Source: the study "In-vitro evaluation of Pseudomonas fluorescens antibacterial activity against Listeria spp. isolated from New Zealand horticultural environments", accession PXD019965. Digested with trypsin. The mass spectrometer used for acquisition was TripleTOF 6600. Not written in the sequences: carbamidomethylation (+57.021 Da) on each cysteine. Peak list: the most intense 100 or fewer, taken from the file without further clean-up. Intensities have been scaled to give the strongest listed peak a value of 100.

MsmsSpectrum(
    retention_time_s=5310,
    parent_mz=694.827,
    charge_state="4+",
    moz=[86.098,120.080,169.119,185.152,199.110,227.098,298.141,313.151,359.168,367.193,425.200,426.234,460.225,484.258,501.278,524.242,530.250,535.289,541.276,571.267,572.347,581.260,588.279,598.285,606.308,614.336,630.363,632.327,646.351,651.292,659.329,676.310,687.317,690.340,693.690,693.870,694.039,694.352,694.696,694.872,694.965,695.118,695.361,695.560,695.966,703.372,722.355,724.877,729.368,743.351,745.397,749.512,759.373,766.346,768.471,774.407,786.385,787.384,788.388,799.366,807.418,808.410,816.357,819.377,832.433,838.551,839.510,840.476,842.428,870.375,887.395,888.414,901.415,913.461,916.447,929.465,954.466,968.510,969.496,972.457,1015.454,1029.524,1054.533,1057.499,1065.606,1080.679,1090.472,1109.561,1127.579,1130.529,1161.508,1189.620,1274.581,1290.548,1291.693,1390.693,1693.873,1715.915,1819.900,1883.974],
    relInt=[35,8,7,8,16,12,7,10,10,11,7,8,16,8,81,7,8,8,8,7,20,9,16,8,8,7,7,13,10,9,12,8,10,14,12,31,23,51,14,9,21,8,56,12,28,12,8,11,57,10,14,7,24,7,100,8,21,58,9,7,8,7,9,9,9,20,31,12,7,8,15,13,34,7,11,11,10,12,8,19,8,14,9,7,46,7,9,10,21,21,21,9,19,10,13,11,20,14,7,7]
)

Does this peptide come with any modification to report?
None to report.

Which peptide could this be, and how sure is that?
NMITGAAQMDGAILVCSAADGPMPQTR - high, 99%

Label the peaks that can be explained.
- 501.278: y4
- 632.327: y5
- 729.368: y6
- 786.385: y7
- 901.415: y8
- 972.457: y9
- 1130.529: y11
- 1290.548: y12
- 808.410: y15^2
- 460.225: b4
- 588.279: b6
- 659.329: b7
- 787.384: b8
- 1090.472: b11
- 1161.508: b12
- 1274.581: b13
- 484.258: y4-NH3
- 954.466: y9-H2O
- 743.351: y14-NH3^2
- 571.267: b6-NH3
- 1015.454: b10-H2O
- 690.340: parent-H2O^4
- 86.098: Imm-L/I
- 788.388: b8 isotope

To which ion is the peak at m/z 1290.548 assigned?
Ion: y12. m/z: 1290.548. Corresponds to the last 12 residues (CSAADGPMPQTR), charge 1+.